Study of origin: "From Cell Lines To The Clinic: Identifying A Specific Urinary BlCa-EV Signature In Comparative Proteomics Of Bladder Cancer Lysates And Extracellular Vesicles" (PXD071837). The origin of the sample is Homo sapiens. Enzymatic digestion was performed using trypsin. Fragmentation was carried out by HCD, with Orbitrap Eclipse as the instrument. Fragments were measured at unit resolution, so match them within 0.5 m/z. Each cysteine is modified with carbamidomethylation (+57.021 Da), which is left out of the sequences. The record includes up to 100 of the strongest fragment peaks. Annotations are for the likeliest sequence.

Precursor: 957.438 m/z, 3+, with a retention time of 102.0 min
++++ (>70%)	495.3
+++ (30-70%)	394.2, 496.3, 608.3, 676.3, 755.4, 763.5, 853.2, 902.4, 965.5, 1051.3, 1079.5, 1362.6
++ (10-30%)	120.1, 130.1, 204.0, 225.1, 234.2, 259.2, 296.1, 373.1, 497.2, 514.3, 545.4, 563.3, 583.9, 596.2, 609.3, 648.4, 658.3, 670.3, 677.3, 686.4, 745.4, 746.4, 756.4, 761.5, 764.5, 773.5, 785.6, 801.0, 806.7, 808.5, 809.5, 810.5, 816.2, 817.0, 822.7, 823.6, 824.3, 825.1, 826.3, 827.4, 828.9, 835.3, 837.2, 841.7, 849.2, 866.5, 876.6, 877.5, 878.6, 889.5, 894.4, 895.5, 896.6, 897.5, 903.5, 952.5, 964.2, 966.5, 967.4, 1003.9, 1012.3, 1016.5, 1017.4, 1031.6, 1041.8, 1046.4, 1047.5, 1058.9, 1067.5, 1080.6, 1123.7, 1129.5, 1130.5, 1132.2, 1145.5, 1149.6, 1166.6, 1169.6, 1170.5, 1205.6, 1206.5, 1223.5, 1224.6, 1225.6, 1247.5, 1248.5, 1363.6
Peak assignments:
- immonium F, 120.1
- y1-NH3, 130.1
- b2, 225.1
- y2, 234.2
- y3, 394.2
- y4, 495.3
- y4+i, 496.3
- b6, 563.3
- b12(2+), 583.9
- y5, 608.3
- y5+i, 609.3
- a7, 648.4
- b7, 676.3
- b7+i, 677.3
- b8-H2O, 745.4
- y6, 755.4
- y6+i, 756.4
- b8, 763.5
- b8+i, 764.5
- y15(2+), 853.2
- a9, 866.5
- b9, 894.4
- b9+i, 895.5
- y16(2+), 896.6
- y7, 902.4
- y7+i, 903.5
- b10, 965.5
- b10+i, 966.5
- b11, 1079.5
- b11+i, 1080.6
- b22(2+), 1132.2
- b12, 1166.6
- b13-H2O, 1205.6
- b13, 1223.5
- y10, 1247.5
- y11, 1362.6
- y11+i, 1363.6
First choice: HSAPGLLSMANSGPSTN[Deamidated]GCQFFITCSK [moderate]; or HSAPGLLSMANSGPSTNGCQ[Deamidated]FFITCSK [very weak]
Protein match: Peptidyl-prolyl cis-trans isomerase H (PPIH, O43447)
Taxon: Homo sapiens